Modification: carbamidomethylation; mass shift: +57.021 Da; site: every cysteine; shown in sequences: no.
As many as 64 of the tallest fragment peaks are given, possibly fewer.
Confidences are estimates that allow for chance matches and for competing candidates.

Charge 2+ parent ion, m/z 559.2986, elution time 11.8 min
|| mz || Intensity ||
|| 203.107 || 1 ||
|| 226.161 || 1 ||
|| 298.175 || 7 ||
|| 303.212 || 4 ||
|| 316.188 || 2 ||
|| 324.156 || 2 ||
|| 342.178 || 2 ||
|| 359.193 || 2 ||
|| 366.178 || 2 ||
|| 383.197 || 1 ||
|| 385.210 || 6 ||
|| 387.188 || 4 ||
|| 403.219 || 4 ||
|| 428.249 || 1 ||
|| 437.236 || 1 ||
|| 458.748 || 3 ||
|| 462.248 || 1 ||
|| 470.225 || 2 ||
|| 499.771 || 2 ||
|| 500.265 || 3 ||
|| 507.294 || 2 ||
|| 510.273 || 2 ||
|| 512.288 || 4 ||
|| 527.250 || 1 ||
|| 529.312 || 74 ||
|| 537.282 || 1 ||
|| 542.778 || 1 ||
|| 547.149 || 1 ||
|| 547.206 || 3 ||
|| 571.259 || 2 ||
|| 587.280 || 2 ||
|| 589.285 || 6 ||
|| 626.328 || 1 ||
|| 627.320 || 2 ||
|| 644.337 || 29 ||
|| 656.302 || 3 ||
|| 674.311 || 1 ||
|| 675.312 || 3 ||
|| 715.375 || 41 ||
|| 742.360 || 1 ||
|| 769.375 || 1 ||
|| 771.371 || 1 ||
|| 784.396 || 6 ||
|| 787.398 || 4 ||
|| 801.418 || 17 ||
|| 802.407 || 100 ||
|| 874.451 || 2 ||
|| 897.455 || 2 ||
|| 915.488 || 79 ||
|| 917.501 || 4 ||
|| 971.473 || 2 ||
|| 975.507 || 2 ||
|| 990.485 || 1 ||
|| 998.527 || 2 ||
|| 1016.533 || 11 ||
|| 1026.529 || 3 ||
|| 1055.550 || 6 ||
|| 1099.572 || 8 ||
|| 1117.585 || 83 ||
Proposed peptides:
* TTLSADPERK	99%
Mods: none | Error: +4.6 ppm | Intensity explained: 83% | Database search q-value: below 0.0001 | Species: Flavobacterium johnsoniae | Measured neutral mass: 1116.583 Da | Order not fixed by the main ion series: P7-E8
Fragment assignments:
298.18  b3-H2O
303.21  y2
316.19  b3
385.21  b4-H2O
387.19  LSAD internal
403.22  b4
499.77  y9-H2O++
500.27  y9-NH3++
512.29  y4-NH3
529.31  y4
589.29  b6
626.33  y5-H2O
627.32  y5-NH3
644.34  y5
715.38  y6
784.40  y7-H2O
802.41  y7
915.49  y8
971.47  b9
998.53  y9-H2O
1016.53  y9
1117.59  precursor

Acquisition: Sample from Flavobacterium johnsoniae. Proteolysis was carried out with trypsin. The measurements were made on timsTOF Pro.